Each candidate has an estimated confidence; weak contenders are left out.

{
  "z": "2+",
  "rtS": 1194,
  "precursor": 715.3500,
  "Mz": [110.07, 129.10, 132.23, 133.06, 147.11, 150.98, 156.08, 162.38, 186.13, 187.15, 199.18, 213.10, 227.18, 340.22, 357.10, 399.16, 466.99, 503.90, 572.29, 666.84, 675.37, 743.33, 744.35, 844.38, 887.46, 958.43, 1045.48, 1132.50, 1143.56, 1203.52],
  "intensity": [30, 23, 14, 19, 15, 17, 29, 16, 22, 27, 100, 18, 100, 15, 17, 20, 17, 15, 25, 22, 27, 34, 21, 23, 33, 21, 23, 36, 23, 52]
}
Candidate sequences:
1) LLASSNTSSVADAGH, probability 0.99
Theoretical neutral mass: 1428.6845 Da
Error: +0.7 ppm
Bond coverage: 8 of 14
Taxon: Saccharomyces cerevisiae
Precursor neutral mass: 1428.685 Da
Termini: one end was not made by the enzyme
Order not fixed by the main ion series: S8-A11, D12-A13
Ion assignments: 110.07: immonium H | 156.08: y_1 | 199.18: a_2 | 213.10: y_2 | 227.18: b_2 | 399.16: y_4 | 743.33: y_8 | 844.38: y_9 | 958.43: y_10 | 1132.50: y_12 | 1203.52: y_13

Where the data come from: The material is from Saccharomyces cerevisiae. Sample details: material: mitochondria; method: Orbitrap Exploris 480, DDA positive mode. The protease here was trypsin.